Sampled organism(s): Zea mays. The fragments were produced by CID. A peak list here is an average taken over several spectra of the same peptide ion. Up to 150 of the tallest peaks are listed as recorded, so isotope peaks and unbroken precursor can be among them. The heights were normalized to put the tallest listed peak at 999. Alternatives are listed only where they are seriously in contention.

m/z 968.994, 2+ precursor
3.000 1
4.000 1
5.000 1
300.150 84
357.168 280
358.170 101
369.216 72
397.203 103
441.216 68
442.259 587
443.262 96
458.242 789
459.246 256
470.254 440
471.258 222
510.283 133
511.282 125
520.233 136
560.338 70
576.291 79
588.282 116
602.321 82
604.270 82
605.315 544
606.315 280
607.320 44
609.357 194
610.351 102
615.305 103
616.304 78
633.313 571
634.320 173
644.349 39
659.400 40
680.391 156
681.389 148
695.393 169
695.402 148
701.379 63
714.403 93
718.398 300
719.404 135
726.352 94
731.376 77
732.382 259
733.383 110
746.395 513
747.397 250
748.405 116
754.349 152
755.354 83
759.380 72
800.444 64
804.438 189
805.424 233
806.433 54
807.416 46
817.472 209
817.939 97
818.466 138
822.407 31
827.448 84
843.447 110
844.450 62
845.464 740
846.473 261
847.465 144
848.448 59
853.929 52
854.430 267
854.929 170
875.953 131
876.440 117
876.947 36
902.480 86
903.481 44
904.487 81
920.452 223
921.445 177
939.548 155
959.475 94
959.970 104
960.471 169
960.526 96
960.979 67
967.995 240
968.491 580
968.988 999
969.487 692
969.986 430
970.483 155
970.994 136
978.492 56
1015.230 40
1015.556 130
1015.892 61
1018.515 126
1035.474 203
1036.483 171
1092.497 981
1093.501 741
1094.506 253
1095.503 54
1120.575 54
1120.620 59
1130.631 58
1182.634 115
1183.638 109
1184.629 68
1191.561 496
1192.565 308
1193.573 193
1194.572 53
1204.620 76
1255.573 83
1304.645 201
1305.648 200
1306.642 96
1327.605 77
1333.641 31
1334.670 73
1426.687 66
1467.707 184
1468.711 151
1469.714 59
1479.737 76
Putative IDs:
1) GELGIYLVGDDSLFPWR [secure]
Formula: C91H133N21O26 | Intensity explained: 70% | Bond coverage: 13 of 16 | Protein's organism: Zea mays
Matched peaks:
  458.24 y3
  605.32 y4
  718.40 y5
  805.42 y6
  920.45 y7
  1035.47 y8
  1092.50 y9
  1191.56 y10
  1304.65 y11
  1467.71 y12
  875.95 y15²⁺
  300.15 b3
  357.17 b4
  470.25 b5
  633.31 b6
  746.40 b7
  845.46 b8
  902.48 b9
  1479.74 b14
  441.22 y3-NH3
  588.28 y4-NH3
  701.38 y5-NH3
  615.31 b6-H2O
  827.45 b8-H2O
  442.26 a5
  817.47 a8
  960.47 p-NH3²⁺
  968.99 p²⁺
  358.17 b4 13C
  443.26 a5 13C
  459.25 y3 13C
  471.26 b5 13C
  606.32 y4 13C
  607.32 y4 13C2
  616.30 b6-H2O 13C
  634.32 b6 13C
  719.40 y5 13C
  747.40 b7 13C
  748.41 b7 13C2
  806.43 y6 13C
  818.47 a8 13C
  846.47 b8 13C
  847.47 b8 13C2
  876.44 y15²⁺ 13C
  876.95 y15²⁺ 13C2
  903.48 b9 13C
  921.45 y7 13C
  960.98 p-NH3²⁺ 13C
  969.49 p²⁺ 13C
  969.99 p²⁺ 13C2
  970.48 p²⁺ 13C3
  1036.48 y8 13C
  1093.50 y9 13C
  1094.51 y9 13C2
  1095.50 y9 13C3
  1192.57 y10 13C
  1193.57 y10 13C2
  1194.57 y10 13C3
  1305.65 y11 13C
  1306.64 y11 13C2
  1468.71 y12 13C
  1469.71 y12 13C2